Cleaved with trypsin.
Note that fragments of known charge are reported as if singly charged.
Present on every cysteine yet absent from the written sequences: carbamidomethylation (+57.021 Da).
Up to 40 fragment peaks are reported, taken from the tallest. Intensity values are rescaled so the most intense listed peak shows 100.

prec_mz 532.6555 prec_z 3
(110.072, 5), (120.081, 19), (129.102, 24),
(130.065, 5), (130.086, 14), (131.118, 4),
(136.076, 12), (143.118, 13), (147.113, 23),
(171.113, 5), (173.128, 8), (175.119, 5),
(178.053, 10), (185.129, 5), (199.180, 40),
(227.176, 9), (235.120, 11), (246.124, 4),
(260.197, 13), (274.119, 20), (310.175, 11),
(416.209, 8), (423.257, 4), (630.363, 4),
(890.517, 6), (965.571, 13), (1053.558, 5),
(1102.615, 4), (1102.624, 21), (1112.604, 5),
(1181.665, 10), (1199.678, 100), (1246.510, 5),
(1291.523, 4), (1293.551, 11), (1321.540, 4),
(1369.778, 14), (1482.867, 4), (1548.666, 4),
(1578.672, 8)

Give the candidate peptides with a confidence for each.
LIAVPHDKLSVLYK
How sure: 99%
Close rivals: none close

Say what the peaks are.
H immonium (110.072), y(1)-H2O (129.102), y(1)-NH3 (130.086), Y immonium (136.076), int AV-CO (143.118), y(1) (147.113), int AV (171.113), int IA (185.129), a(2) (199.180), b(2) (227.176), int PH (235.120), y(2) (310.175), y(3) (423.257), y(8) (965.571), y(9) (1102.624), y(10)-H2O (1181.665), y(10) (1199.678), y(12) (1369.778), y(13) (1482.867)